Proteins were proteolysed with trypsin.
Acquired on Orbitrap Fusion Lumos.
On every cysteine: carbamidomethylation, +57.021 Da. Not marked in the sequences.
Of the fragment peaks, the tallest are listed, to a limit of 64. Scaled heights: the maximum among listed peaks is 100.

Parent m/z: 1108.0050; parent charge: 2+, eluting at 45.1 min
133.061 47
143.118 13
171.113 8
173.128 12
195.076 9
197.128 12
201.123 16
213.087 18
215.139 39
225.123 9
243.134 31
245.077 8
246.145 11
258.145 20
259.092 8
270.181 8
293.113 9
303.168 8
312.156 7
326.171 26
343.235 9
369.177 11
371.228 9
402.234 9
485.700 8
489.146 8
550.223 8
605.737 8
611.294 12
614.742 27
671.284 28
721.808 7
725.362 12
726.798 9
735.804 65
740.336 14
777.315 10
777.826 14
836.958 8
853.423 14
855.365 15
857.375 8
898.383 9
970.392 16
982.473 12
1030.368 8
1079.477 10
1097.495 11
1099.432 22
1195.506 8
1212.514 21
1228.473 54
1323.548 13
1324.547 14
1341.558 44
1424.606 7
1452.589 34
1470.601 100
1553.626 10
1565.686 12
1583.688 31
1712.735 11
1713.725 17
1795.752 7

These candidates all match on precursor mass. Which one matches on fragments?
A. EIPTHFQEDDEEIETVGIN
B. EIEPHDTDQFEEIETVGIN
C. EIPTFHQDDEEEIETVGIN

Candidate A.

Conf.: 0.99
Ions assigned: [(133.061, "y_1"), (246.145, "y_2"), (303.168, "y_3"), (402.234, "y_4"), (243.134, "b_2"), (725.362, "b_6"), (853.423, "b_7"), (982.473, "b_8"), (1097.495, "b_9"), (1212.514, "b_10"), (1341.558, "b_11"), (671.284, "b_11++"), (1470.601, "b_12"), (735.804, "b_12++"), (1583.688, "b_13"), (1712.735, "b_14"), (225.123, "b_2-H2O"), (1079.477, "b_9-H2O"), (1323.548, "b_11-H2O"), (1452.589, "b_12-H2O"), (726.798, "b_12-H2O++"), (1565.686, "b_13-H2O"), (1795.752, "b_15-H2O"), (898.383, "b_15-H2O++"), (215.139, "a_2"), (143.118, "int(GI-CO)"), (171.113, "int(GI)"), (173.128, "int(TV-CO)"), (201.123, "int(TV)"), (245.077, "int(ED)"), (258.145, "int(TVG)"), (259.092, "int(EE)"), (270.181, "int(VGI)"), (371.228, "int(TVGI)"), (489.146, "int(EDDE)"), (611.294, "int(PTHFQ)"), (740.336, "int(PTHFQE)"), (1324.547, "b_11-H2O 13C"), (1713.725, "b_14 13C")]